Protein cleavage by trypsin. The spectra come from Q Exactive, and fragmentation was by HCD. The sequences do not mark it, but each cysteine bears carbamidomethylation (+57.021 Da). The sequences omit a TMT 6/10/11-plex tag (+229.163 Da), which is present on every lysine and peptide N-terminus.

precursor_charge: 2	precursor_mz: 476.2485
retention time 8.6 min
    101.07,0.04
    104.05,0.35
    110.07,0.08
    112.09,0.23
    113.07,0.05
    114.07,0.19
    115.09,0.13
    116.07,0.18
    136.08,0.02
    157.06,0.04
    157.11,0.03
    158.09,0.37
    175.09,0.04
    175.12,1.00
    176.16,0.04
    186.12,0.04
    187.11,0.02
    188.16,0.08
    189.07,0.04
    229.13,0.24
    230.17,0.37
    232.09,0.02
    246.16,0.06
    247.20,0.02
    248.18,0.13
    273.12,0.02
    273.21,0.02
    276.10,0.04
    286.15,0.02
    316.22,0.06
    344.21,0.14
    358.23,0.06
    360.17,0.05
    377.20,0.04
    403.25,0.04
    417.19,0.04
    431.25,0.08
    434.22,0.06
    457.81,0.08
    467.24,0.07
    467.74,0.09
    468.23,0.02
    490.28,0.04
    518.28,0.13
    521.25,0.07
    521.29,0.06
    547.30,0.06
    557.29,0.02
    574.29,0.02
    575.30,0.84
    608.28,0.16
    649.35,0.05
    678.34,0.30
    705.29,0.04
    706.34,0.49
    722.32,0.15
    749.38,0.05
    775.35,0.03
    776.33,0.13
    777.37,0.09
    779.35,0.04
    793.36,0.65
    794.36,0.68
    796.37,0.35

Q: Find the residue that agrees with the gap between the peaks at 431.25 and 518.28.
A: Subtraction gives 87.03, which matches the residue mass of serine (S) (87.03).

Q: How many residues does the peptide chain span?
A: 7 amino acid residues.

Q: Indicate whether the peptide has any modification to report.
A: No modifications to list.

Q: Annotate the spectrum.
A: 175.12 (y1), 246.16 (y2), 377.20 (y3), 434.22 (y4), 521.25 (y5), 608.28 (y6), 344.21 (b1), 431.25 (b2), 518.28 (b3), 575.30 (b4), 706.34 (b5), 777.37 (b6), 157.11 (y1-H2O), 158.09 (y1-NH3), 229.13 (y2-NH3), 360.17 (y3-NH3), 417.19 (y4-NH3), 557.29 (b4-H2O), 316.22 (a1), 403.25 (a2), 490.28 (a3), 547.30 (a4), 678.34 (a5), 749.38 (a6), 467.24 (parent-H2O^2), 467.74 (parent-NH3^2), 189.07 (internal GM), 232.09 (internal SSG), 276.10 (internal SGM), 104.05 (Imm-M), 112.09 (Imm-R-NH3), 230.17 (intact tag)

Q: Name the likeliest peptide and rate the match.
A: NSSGMAR
Assignment confidence: 0.99

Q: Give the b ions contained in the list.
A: b1, b2, b3, b4, b5 and b6.

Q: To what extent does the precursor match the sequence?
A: Referenced to the computed m/z of 476.2476, the error is +1.9 ppm.

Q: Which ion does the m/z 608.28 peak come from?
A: Peak m/z 608.28 -> y6: the last 6 residues (SSGMAR), charge 1+.